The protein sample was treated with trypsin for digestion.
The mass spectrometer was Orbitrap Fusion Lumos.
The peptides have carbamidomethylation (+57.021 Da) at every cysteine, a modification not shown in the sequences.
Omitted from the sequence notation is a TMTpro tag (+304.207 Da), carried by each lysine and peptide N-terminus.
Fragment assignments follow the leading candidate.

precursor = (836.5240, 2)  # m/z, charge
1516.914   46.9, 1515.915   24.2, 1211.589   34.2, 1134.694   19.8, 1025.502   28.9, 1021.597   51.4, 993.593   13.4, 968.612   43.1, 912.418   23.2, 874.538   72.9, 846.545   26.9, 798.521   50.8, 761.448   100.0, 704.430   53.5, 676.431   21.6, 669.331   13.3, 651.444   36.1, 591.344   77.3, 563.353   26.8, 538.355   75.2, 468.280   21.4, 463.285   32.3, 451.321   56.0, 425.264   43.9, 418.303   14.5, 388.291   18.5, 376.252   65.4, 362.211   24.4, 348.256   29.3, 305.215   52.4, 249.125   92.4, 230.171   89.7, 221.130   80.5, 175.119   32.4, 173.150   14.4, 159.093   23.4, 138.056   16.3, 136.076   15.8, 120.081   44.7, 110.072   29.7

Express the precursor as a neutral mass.
Taking the proton mass 1.00728 off the m/z and then multiplying by 2 gives 1671.033 Da.

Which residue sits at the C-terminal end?
Lysine, i.e. K.

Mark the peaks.
m/z 451.32: y1 +K
m/z 538.36: y2 +S
m/z 651.44: y3 +I
m/z 968.61: y6 +GIF
m/z 376.25: b1 +A
m/z 463.29: b2 +S
m/z 591.34: b3 +Q
m/z 704.43: b4 +L
m/z 761.45: b5 +G
m/z 874.54: b6 +I
m/z 1021.60: b7 +F
m/z 1134.69: b8 +I
m/z 348.26: a1
m/z 563.35: a3
m/z 676.43: a4
m/z 846.55: a6
m/z 120.08: imm(F)
m/z 305.22: cleaved tag

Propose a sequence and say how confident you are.
ASQLGIFISK, 99%

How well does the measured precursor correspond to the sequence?
From the calculated m/z, 836.5181, an error of +7.1 ppm follows.

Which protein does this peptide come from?
PDZ domain-containing protein 11 (Pdzd11, Q9CZG9), residues 67 to 76.

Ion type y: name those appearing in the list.
y1, y2, y3 and y6.